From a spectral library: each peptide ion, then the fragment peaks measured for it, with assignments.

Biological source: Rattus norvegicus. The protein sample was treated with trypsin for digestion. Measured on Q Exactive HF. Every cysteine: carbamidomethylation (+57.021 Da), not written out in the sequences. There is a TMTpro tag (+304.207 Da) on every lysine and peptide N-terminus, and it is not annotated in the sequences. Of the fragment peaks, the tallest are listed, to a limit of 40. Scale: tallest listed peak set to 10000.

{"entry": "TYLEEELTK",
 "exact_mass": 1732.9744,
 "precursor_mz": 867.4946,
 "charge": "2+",
 "ms2": [[230.170, 919], [233.180, 409], [305.214, 709, "intact tag"], [323.225, 259], [378.267, 226, "a1"], [388.287, 218], [406.262, 1348, "b1"], [451.320, 1323, "y1"], [541.330, 275, "a2"], [552.367, 1367, "y2"], [569.325, 1127, "b2"], [654.414, 322, "a3"], [665.451, 1110, "y3"], [682.409, 1254, "b3"], [783.457, 205, "a4"], [794.493, 818, "y4"], [811.451, 1515, "b4"], [912.498, 212, "a5"], [923.536, 984, "y5"], [940.494, 1361, "b5"], [1041.542, 374, "a6"], [1052.581, 882, "y6"], [1069.537, 2433, "b6"], [1154.628, 216, "a7"], [1165.666, 601, "y7"], [1182.620, 1545, "b7"], [1265.659, 288, "b8-18"], [1283.669, 888, "b8"], [1301.689, 203], [1328.726, 779, "y8"], [1349.701, 225], [1429.773, 539], [1501.808, 224], [1504.818, 582], [1555.832, 562], [1559.846, 965], [1573.845, 3369], [1577.859, 7300], [1715.970, 635], [1733.979, 10000, "prec"]]}
Conf.: 99%

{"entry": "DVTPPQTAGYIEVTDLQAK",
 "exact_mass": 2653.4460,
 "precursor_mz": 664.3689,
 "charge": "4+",
 "ms2": [[110.071, 1477], [120.081, 2552], [136.076, 844, "imm. Y"], [230.170, 813], [288.203, 3885], [305.215, 802, "intact tag"], [323.171, 900, "int. PPQ"], [328.198, 793], [339.202, 1049], [406.209, 713], [418.298, 972], [420.241, 1222, "b1"], [451.320, 5366, "y1"], [519.310, 1894, "b2"], [522.357, 6751, "y2"], [574.388, 2056], [576.332, 783], [602.347, 2374, "b3-18"], [620.357, 7704, "b3"], [633.389, 1107, "y3-17"], [650.416, 2080, "y3"], [659.416, 2505], [687.472, 2652], [715.341, 724], [828.423, 758], [834.541, 782], [957.467, 1518], [979.575, 700, "y6"], [1001.508, 1840], [1041.503, 5097], [1043.570, 786, "b7"], [1096.596, 1070, "b8-18"], [1153.613, 839, "b9-18"], [1171.628, 2022, "b9"], [1328.698, 10000], [1577.924, 776], [1692.954, 711], [1884.034, 1556], [2343.278, 916], [2499.404, 1830]]}
Conf.: 99%